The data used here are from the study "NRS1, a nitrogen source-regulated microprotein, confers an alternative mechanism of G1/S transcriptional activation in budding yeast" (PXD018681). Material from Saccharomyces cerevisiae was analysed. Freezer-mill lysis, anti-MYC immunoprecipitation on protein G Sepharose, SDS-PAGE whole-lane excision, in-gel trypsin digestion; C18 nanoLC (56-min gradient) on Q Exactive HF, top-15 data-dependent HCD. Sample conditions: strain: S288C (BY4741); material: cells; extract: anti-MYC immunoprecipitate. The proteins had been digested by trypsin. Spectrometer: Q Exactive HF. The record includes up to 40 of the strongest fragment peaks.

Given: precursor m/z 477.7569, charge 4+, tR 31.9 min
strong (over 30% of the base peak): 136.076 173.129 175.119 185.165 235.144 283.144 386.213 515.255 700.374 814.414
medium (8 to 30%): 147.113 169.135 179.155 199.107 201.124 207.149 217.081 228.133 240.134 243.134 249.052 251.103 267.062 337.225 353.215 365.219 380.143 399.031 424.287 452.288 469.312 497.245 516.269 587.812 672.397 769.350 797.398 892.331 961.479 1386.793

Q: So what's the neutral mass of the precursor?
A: 1906.998 Da, from (m/z − 1.00728) × 4.

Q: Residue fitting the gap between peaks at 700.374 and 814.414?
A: The gap is 114.040, which matches asparagine (N), residue mass 114.043.

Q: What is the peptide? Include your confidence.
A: VQKLVTDYFNGKEPNR 99%

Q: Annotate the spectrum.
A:
175.12	y1
386.21	y3
515.26	y4
700.37	y6
814.41	y7
961.48	y8
228.13	b2
469.31	b4
497.25	y4-H2O
797.40	y7-NH3
452.29	b4-NH3
173.13	VT-CO internal
201.12	VT internal
217.08	TD internal
380.14	TDY internal
136.08	immonium Y

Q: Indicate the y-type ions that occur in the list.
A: y1, y3, y4, y6, y7 and y8.